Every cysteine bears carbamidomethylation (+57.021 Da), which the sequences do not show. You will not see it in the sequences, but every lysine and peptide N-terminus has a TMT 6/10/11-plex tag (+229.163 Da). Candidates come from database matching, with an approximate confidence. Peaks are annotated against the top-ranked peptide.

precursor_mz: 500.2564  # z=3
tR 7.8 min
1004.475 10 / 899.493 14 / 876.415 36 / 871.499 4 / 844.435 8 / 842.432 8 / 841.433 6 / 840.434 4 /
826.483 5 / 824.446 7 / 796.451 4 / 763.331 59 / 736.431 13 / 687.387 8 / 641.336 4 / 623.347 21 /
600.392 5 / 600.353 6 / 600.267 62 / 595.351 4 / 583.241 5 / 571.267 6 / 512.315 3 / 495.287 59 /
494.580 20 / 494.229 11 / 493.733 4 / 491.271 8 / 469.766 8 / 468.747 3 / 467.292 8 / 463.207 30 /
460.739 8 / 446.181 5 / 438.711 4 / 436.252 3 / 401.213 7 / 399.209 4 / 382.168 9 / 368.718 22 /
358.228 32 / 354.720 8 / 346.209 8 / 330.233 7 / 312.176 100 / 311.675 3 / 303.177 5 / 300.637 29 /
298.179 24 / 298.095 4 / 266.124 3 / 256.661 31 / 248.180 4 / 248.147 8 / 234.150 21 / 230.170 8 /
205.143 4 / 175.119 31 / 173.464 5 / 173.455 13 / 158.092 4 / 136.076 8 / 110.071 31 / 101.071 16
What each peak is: y1 175.12; y2 303.18; y3 463.21; y4 600.27; y4^2 300.64; y5 763.33; y5^2 382.17; y6 876.42; y6^2 438.71; y7 1004.48; y8^2 571.27; b1 358.23; b2 495.29; b2^2 248.15; b3 623.35; b3^2 312.18; b4 736.43; b4^2 368.72; b5 899.49; y1-NH3 158.09; y3-NH3 446.18; y4-NH3 583.24; y7-NH3^2 494.23; a1 330.23; a2 467.29; a3 595.35; a5 871.50; precursor-NH3^3 494.58; internal HQ 266.12; internal HC 298.10; imm(Q) 101.07; imm(H) 110.07; imm(Y) 136.08; intact tag 230.17
Call: QHQLYHCQR
Conf.: 99%
Calculated monoisotopic mass: 1497.7462 Da | Backbone bonds with an ion: 8 of 8 | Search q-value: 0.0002 | Protein match: Ciliary microtubule inner protein 2A (CIMIP2A, Q6J272) | Order taken from the database: none

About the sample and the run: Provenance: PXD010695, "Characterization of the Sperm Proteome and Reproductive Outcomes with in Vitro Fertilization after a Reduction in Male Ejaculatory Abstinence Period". The sample originates from Homo sapiens. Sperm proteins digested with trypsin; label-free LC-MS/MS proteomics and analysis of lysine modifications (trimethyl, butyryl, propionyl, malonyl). Experimental condition: material: sperm from semen; clinical group: normal. Protease used: trypsin. Measured on Orbitrap Fusion (HCD).